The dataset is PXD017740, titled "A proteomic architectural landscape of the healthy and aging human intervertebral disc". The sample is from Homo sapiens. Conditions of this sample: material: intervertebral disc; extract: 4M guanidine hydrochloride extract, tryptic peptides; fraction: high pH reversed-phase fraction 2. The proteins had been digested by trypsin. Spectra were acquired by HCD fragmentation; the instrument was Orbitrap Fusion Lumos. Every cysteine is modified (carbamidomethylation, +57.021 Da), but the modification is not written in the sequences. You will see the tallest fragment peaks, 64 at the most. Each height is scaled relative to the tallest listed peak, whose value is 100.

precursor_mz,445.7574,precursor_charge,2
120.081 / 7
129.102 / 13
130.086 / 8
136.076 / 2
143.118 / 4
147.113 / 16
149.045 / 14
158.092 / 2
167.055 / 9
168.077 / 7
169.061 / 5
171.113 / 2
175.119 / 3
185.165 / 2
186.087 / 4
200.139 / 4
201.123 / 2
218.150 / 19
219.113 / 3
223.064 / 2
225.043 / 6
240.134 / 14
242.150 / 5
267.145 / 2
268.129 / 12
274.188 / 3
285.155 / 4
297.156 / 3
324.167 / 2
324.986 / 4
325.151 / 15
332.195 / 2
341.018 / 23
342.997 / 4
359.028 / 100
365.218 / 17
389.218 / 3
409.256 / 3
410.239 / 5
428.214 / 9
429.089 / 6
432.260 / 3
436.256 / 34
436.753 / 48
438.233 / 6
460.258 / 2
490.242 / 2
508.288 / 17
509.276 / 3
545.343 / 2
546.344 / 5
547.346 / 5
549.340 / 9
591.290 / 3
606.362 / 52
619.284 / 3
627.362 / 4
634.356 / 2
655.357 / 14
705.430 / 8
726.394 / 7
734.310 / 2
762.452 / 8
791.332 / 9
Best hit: QGVGLAFAK (very high, 99%)
PTMs: none
Formula: C41H67N11O11
Precursor error: -2.1 ppm
Bond coverage: 8 of 8
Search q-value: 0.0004
From protein: Cartilage oligomeric matrix protein (COMP, P49747)
Order taken from the database: none
Peak annotations:
m/z 120.081: Imm-F
m/z 129.102: y1-18
m/z 130.086: y1-17
m/z 143.118: int GL-28
m/z 147.113: y1
m/z 158.092: a2
m/z 168.077: b2-18
m/z 169.061: b2-17
m/z 171.113: int GL
m/z 186.087: b2
m/z 200.139: y2-18
m/z 201.123: y2-17
m/z 218.150: y2
m/z 219.113: int AF
m/z 242.150: int GLA
m/z 267.145: b3-18
m/z 268.129: b3-17
m/z 285.155: b3
m/z 324.167: b4-18
m/z 325.151: b4-17
m/z 332.195: int LAF
m/z 365.218: y3
m/z 389.218: int GLAF
m/z 436.256: y4
m/z 436.753: prec-18(2+)
m/z 438.233: b5-17
m/z 508.288: b6-18
m/z 509.276: b6-17
m/z 549.340: y5
m/z 606.362: y6
m/z 655.357: b7-18
m/z 705.430: y7
m/z 726.394: b8-18
m/z 762.452: y8